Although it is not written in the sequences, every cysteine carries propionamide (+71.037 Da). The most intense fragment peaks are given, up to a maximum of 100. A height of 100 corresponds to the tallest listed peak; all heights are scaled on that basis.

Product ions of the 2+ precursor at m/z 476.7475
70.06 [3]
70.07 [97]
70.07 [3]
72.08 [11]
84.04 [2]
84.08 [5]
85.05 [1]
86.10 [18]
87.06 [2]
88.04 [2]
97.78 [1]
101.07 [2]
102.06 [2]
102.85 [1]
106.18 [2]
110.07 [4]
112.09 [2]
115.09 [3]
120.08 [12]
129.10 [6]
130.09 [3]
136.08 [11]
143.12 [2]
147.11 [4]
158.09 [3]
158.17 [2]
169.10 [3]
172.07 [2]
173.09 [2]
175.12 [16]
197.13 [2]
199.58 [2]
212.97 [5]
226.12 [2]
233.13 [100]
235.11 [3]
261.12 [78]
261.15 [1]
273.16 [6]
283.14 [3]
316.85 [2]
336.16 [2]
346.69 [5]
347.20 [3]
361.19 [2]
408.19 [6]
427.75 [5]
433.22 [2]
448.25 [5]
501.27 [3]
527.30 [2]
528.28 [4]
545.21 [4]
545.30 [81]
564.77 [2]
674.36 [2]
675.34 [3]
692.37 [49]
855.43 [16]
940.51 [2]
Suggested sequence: PYFPTTAR
Match probability: 0.99
Other contenders: nothing close
Modifications: none | Calculated mass: 951.4814 Da | Precursor mass error: -1.0 ppm | Explained intensity: 80% | Cleavages seen: 6 of 7 | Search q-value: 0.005 | Measured neutral mass: 951.480 Da | Stretches of unproven order: T6-A7
Assignments: 70.07 [imm(P)] | 112.09 [imm(R-NH3)] | 120.08 [imm(F)] | 136.08 [imm(Y)] | 158.09 [y1-NH3] | 173.09 [int TA] | 175.12 [y1] | 233.13 [a2] | 261.12 [b2] | 273.16 [y5++] | 346.69 [y6++] | 347.20 [y3] | 408.19 [b3] | 448.25 [y4] | 527.30 [y5-H2O] | 528.28 [y5-NH3] | 545.30 [y5] | 674.36 [y6-H2O] | 675.34 [y6-NH3] | 692.37 [y6] | 855.43 [y7]

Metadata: Sample source (organism): Bos taurus. Sample conditions: strain: German Holstein; material: kidney cortex and medulla; medium: total mixed ration, 15% crude protein. The enzyme used for digestion was trypsin. Acquired on Q Exactive HF.